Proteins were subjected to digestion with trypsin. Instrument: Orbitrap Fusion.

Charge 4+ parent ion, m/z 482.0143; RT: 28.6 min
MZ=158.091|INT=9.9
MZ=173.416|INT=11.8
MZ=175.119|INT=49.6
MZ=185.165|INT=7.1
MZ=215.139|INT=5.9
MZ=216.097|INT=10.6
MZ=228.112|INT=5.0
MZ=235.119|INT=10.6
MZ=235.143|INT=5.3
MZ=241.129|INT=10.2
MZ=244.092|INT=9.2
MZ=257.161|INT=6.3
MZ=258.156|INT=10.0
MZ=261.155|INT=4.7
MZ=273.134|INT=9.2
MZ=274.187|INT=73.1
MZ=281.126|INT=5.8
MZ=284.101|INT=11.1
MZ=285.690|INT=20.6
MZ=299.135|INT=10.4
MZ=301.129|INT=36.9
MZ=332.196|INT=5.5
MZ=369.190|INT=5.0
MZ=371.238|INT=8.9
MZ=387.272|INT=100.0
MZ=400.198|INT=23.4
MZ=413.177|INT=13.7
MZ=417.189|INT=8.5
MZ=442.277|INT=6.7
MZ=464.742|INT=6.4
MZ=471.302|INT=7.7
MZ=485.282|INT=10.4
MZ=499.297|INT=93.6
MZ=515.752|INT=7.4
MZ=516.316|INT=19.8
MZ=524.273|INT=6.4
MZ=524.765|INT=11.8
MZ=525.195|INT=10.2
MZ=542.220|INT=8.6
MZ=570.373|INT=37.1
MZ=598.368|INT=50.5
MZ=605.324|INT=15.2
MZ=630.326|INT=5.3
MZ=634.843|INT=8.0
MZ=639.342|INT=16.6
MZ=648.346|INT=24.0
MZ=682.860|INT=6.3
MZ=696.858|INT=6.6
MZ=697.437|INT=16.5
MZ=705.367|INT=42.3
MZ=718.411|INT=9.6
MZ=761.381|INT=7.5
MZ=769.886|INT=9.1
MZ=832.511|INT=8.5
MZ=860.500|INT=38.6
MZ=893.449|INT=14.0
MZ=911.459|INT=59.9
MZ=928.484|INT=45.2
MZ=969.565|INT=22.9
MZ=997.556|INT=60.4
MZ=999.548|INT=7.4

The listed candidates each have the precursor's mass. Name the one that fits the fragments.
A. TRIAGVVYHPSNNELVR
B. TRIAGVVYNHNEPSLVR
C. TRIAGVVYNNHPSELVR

A (TRIAGVVYHPSNNELVR).

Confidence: very high
Fragment assignments:
- y3, 387.272
- b5, 499.297
- y2, 274.187
- b9, 997.556
- y8-NH3, 911.459
- b6, 598.368
- y1, 175.119
- y8, 928.484
- b13 2+, 705.367
- b8, 860.500
- a6, 570.373
- YH internal, 301.129
- b12 2+, 648.346
- VYH internal, 400.198
- a9, 969.565
- y4, 516.316
- b12-H2O 2+, 639.342
- b7, 697.437
- PSNN internal, 413.177
- y9-NH3 2+, 524.765
- NE-CO internal, 216.097
- HP internal, 235.119
- PSN internal, 299.135
- b2-NH3, 241.129
- b2, 258.156
- y1-NH3, 158.091
- NE internal, 244.092
- YH-CO internal, 273.134
- b14 2+, 769.886
- b3, 371.238
- PSNNE internal, 542.220
- a5, 471.302
- b14-NH3 2+, 761.381
- b4, 442.277
- b13-NH3 2+, 696.858
- y8 2+, 464.742
- y9-H2O 2+, 524.273
- y2-NH3, 257.161
- PSN-H2O internal, 281.126